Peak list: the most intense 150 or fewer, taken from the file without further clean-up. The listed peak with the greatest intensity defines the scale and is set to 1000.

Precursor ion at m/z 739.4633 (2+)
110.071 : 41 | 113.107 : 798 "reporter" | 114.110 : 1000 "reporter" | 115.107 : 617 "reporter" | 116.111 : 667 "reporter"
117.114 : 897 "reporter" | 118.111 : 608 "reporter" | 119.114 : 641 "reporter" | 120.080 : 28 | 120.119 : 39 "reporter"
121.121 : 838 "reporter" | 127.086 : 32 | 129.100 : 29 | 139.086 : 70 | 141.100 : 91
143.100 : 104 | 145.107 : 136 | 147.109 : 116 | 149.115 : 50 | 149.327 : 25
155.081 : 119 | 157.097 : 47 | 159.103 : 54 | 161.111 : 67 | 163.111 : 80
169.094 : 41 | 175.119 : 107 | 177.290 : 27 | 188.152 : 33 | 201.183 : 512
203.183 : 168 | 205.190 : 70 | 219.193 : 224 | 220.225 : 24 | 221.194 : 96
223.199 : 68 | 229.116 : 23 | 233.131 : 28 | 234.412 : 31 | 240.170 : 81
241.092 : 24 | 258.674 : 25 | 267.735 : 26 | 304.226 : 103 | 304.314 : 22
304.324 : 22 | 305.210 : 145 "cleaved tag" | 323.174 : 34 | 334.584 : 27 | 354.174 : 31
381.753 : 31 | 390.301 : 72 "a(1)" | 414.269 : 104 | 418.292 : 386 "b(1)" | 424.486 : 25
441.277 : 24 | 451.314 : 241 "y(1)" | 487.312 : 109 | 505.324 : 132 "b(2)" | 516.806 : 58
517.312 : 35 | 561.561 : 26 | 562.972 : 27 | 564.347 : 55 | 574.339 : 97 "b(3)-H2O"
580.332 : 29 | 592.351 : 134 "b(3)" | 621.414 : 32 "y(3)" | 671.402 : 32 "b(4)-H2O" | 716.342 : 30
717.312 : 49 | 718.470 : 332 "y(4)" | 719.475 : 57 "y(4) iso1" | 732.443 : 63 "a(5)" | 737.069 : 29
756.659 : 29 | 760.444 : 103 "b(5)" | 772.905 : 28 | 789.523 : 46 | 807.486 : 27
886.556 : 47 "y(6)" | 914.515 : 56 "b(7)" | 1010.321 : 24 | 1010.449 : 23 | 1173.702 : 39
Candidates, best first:
- [+304.2054]-LSSPAPGIK[+304.2054] (99%)
Modified residues: an iTRAQ 8-plex tag on the N-terminus and an iTRAQ 8-plex tag on K9; Chemical formula: C53[13C]14H116N16[15N]2O18; Calculated mass: 1476.9125 Da; Precursor mass error: -0.3 ppm; Order not fixed by the main ion series: P4-A5

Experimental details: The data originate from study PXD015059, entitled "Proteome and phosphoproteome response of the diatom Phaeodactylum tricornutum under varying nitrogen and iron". Taxon: Phaeodactylum tricornutum. Instrument of acquisition: LTQ Orbitrap Velos.